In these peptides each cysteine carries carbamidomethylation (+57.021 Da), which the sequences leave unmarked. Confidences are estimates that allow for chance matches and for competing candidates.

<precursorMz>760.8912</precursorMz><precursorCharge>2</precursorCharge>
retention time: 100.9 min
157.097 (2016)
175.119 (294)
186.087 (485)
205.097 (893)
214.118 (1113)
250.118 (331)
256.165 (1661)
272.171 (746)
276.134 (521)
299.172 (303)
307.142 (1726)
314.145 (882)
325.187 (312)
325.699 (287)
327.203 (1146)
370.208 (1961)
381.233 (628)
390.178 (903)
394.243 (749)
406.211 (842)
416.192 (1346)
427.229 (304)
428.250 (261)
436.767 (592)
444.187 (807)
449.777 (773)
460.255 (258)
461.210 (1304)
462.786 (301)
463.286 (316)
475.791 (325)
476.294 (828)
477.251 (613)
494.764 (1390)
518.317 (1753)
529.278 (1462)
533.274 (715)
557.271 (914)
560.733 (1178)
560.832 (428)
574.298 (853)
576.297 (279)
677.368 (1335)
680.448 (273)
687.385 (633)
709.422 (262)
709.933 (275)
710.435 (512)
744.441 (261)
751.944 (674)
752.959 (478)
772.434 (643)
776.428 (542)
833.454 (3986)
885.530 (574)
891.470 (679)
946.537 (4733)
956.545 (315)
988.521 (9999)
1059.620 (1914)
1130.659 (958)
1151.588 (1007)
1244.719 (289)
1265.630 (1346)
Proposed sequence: [+43.0058]-LVNYPGFNISTPR
Reliability: 85%
Alternative assignments: none in contention
Chemical formula: C69H105N19O20
Error: -6.9 ppm
Share of listed intensity explained: 39%
Bonds covered: 9 of 12
Source protein: Zinc finger CCHC domain-containing protein 8 (ZCCHC8, Q6NZY4)
Residues: 364-376
Fragment assignments: 157.097 b1; 175.119 y1; 256.165 b2; 272.171 y2; 370.208 b3; 416.192 int. PGFN; 460.255 y4; 494.764 y9²⁺; 529.278 int. PGFNI; 533.274 b4; 576.297 y10²⁺; 687.385 y6; 891.470 y8; 988.521 y9; 1151.588 y10; 1265.630 y11

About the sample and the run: Organism of origin: Homo sapiens. Sample details: strain: NB4; material: cells; medium: RPMI-1640; method: label-free nanoLC-MS/MS, Q Exactive, Top10 HCD. The digesting enzyme was trypsin. For these spectra the fragmentation method was HCD.